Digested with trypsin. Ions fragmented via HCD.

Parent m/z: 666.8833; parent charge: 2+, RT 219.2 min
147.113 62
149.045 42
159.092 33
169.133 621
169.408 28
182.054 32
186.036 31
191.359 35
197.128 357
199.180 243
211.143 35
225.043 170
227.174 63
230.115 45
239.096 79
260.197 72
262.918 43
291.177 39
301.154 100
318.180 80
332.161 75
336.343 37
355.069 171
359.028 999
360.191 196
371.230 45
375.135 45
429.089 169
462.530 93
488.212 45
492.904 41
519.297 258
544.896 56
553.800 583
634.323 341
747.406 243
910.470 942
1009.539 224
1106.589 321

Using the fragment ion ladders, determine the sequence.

At charge 2+, a precursor m/z of 666.8833 gives a neutral mass of 1331.752 Da.

y series, read from the C-terminus, beginning at water plus a proton (19.018):
y1 147.113: +128.095 = K
y2 260.197: +113.084 = L/I
y4 519.297: +259.100 = a gap consistent with C(+57.02) + V, or M + Q
y5 634.323: +115.026 = perhaps D
y6 747.406: +113.083 = L/I
y7 910.470: +163.064 = Y
y8 1009.539: +99.069 = V
y9 1106.589: +97.050 = P
Delta (MH+ - last y): 226.17 = perhaps L/I + L/I

These singly charged ions give only part of the sequence: <gap 226.17>PVYL<gap 115.026><gap 259.100>LK. Each L may be isoleucine.

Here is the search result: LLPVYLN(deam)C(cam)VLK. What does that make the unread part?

Gap 226.17 -> LL (226.168)
Gap 115.026 -> N(deam) (115.027)
Gap 259.100 -> C(cam)V (259.099)
Calculated mass 1331.752 Da; observed 1331.752 Da.

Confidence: 99%
Peaks accounted for: 147.113 y1, 169.133 internal PV-CO, 197.128 internal PV, 199.180 a2, 211.143 internal LP, 227.174 b2, 260.197 y2, 360.191 internal PVY, 375.135 internal N(deam)C(cam)V, 519.297 y4, 553.800 y9^2, 634.323 y5, 747.406 y6, 910.470 y7, 1009.539 y8, 1106.589 y9